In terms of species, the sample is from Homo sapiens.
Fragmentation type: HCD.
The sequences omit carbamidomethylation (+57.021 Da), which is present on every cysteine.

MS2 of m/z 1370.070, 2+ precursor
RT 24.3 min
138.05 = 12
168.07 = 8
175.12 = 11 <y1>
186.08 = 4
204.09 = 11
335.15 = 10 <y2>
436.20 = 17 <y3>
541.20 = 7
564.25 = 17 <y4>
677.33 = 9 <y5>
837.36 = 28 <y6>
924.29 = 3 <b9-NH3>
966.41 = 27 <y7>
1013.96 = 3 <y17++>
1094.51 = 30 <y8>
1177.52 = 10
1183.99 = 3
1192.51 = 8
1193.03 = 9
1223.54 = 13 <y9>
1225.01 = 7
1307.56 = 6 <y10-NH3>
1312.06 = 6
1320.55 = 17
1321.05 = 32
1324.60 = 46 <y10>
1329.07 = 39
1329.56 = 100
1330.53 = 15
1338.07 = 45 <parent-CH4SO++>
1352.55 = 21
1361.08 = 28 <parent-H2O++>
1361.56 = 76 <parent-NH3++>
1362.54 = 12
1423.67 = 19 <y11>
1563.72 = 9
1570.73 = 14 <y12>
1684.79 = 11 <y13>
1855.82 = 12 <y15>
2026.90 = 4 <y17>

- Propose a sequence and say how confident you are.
  1) QYGGCM[Oxidation]GNGNNFVTEKECLQTCR, probability 0.99

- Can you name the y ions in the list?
  y1, y2, y3, y4, y5, y6, y7, y8, y9, y10, y11, y12, y13, y15 and y17.

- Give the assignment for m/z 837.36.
  m/z 837.36 = y6; the last 6 residues (CLQTCR), charge 1+.

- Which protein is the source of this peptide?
  Protein AMBP (AMBP, P02760), residues 260 to 282.